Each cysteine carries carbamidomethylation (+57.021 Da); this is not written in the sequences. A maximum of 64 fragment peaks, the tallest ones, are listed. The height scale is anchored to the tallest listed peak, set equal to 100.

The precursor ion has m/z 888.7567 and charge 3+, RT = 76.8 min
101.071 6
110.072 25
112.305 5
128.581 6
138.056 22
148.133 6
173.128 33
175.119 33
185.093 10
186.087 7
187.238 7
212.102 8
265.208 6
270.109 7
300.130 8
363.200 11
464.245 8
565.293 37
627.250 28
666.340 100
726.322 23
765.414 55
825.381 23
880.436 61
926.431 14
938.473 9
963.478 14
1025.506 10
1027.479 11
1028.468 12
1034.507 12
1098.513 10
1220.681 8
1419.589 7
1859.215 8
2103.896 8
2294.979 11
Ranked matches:
* LSPNYDHVVLGGGQEAM(+15.99)DVTTTSTR (prob. 0.90)
Chemical formula: C111H178N32O42S
Theoretical neutral mass: 2663.2497 Da
Share of listed intensity explained: 78%
Protein match: Eukaryotic translation initiation factor 3 subunit I (EIF3I, Q13347)
Protein positions: 237-261
Organism: Homo sapiens
Observed mass: 2663.248 Da
Labelled peaks:
666.34 → y(6)
880.44 → y(8)
765.41 → y(7)
565.29 → y(5)
173.13 → a(2)
175.12 → y(1)
627.25 → internal PNYDH
110.07 → imm H
726.32 → y(14)-H2O^2+
926.43 → b(8)
963.48 → y(9)-CH4SO
1034.51 → y(10)-CH4SO
1027.48 → y(9)
363.20 → y(3)
1025.51 → b(9)
185.09 → internal SP
1098.51 → y(10)
300.13 → internal GGGQ
212.10 → internal PN
464.25 → y(4)
186.09 → internal GQ
101.07 → imm Q

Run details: Source organism: Homo sapiens. The experiment used HCD for fragmentation.